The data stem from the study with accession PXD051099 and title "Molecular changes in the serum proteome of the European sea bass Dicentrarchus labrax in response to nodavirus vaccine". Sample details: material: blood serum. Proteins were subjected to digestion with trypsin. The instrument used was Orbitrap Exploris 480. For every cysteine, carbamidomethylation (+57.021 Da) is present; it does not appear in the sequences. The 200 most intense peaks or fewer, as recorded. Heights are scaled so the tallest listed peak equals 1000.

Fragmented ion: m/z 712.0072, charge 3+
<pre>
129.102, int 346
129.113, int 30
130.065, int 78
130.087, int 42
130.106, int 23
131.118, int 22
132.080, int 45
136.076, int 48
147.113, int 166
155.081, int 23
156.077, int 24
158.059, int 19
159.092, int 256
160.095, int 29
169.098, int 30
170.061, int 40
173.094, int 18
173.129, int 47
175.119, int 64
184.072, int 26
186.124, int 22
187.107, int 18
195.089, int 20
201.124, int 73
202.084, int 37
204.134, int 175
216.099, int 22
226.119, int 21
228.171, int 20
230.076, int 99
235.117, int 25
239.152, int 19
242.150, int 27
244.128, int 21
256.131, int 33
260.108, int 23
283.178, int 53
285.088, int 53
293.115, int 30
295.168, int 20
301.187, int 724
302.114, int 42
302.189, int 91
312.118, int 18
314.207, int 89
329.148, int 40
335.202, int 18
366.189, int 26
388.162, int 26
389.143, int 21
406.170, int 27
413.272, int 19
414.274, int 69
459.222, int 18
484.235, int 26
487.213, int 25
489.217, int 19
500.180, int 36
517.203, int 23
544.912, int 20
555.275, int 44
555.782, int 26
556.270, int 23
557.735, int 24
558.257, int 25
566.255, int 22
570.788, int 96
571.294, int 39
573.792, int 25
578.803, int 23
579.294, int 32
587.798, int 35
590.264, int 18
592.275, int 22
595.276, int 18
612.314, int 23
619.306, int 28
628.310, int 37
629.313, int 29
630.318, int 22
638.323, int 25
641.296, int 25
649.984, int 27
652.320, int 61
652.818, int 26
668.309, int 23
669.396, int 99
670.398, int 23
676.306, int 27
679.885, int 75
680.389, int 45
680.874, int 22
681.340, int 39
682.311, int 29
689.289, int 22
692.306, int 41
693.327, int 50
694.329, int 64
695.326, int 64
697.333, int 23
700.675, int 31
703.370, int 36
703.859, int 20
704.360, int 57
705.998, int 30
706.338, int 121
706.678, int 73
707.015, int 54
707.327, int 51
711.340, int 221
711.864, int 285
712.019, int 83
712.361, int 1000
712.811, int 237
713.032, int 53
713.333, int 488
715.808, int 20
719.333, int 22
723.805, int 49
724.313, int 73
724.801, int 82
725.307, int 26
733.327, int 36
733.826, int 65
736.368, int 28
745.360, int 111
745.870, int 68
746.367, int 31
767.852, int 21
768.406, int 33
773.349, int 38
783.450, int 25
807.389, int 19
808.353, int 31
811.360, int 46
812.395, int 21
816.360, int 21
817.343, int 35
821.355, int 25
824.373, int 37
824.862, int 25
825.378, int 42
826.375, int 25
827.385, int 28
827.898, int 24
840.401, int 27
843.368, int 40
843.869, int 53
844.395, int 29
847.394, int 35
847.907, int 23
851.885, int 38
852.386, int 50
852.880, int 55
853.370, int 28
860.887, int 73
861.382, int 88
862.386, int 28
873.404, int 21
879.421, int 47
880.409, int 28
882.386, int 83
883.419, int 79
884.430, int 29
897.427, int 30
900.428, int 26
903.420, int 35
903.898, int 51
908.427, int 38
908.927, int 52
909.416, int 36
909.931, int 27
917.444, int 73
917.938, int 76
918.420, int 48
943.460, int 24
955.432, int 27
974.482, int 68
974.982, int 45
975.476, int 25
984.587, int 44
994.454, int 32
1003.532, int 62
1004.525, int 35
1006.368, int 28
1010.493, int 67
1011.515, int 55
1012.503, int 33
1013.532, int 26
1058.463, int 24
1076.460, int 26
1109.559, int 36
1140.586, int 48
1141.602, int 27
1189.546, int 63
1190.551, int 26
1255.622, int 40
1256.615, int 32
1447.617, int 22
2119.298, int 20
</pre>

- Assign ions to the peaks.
  129.102 y1-H2O | 130.087 y1-NH3 | 136.076 immonium Y | 147.113 y1 | 155.081 int. PG | 159.092 immonium W | 160.095 immonium W iso1 | 186.124 y2-H2O | 187.107 y2-NH3 | 195.089 int. HG | 204.134 y2 | 216.099 int. SQ | 256.131 int. PSA | 283.178 y3-H2O | 301.187 y3 | 302.114 b2 | 302.189 y3 iso1 | 335.202 y7++ | 389.143 b3 | 414.274 y4 | 459.222 int. DSQK | 489.217 b8-NH3++ | 500.180 b4-NH3 | 517.203 b4 | 557.735 b9-NH3++ | 566.255 b9++ | 570.788 y11++ | 571.294 y11++ iso1 | 619.306 y12-H2O++ | 628.310 y12++ | 649.984 y18+++ | 669.396 y7 | 670.398 y7 iso1 | 676.306 b11++ | 705.998 precursor-H2O+++ | 706.338 precursor-NH3+++ | 706.678 precursor-NH3+++ iso1 | 707.015 precursor-NH3+++ iso2 | 724.313 b12-H2O++ | 724.801 b12-NH3++ | 725.307 b12-NH3++ iso1 | 733.327 b12++ | 736.368 y14-H2O++ | 745.360 y14++ | 773.349 b13-NH3++ | 783.450 y8 | 816.360 b14-H2O++ | 825.378 b14++ | 851.885 b15-H2O++ | 852.386 b15-H2O++ iso1 | 852.880 b15-H2O++ iso2 | 860.887 b15++ | 861.382 b15++ iso1 | 879.421 b7 | 908.427 b16-H2O++ | 908.927 b16-NH3++ | 974.482 y18++ | 974.982 y18++ iso1 | 975.476 y18++ iso2 | 994.454 b8 | 1003.532 y10 | 1140.586 y11 | 1255.622 y12 | 1256.615 y12 iso1 | 1447.617 b12-H2O

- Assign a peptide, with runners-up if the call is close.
  WDSQKPHN[+0.9840]HGYNPSALPGK (confidence 99%)